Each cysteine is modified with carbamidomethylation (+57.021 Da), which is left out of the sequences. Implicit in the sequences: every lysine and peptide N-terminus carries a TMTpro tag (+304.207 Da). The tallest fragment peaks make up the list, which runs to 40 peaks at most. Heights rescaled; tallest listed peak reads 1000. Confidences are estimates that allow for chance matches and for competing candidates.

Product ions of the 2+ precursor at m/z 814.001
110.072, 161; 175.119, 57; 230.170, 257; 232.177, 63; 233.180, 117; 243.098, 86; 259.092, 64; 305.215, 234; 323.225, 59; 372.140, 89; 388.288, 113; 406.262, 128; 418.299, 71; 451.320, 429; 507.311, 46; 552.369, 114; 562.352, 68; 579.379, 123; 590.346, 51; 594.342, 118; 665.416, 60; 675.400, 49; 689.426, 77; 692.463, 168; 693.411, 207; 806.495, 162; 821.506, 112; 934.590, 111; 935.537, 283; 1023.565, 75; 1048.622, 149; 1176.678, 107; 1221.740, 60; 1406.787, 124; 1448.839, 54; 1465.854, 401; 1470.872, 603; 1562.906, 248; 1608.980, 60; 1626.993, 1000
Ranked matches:
* TTSVLELQK	99%
Mods: only the fixed ones; Monoisotopic mass: 1625.9849 Da; Intensity explained: 55%; Source protein: Golgin subfamily A member 4 isoform X1 (GOLGA4, A0A9F5IXR8); Residues: 1966-1974; Organism: Python bivittatus
Ion assignments: 305.215 [tag ion] | 406.262 [b1] | 451.320 [y1] | 507.311 [b2] | 562.352 [y2-NH3] | 579.379 [y2] | 594.342 [b3] | 665.416 [a4] | 675.400 [b4-H2O] | 692.463 [y3] | 693.411 [b4] | 806.495 [b5] | 821.506 [y4] | 934.590 [y5] | 935.537 [b6] | 1048.622 [b7] | 1176.678 [b8] | 1221.740 [y8] | 1626.993 [precursor]

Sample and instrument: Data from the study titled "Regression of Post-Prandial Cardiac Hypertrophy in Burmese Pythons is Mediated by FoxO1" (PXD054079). Sampled organism(s): Python bivittatus. Recorded for this sample: material: heart ventricle tissue; mixed: pooled feeding timepoints (TMT multiplex). Enzyme used for proteolysis: trypsin. Spectra were acquired on Q Exactive HF-X. The peak lists were processed by MaxQuant, which moves fragments of known charge to their 1+ m/z.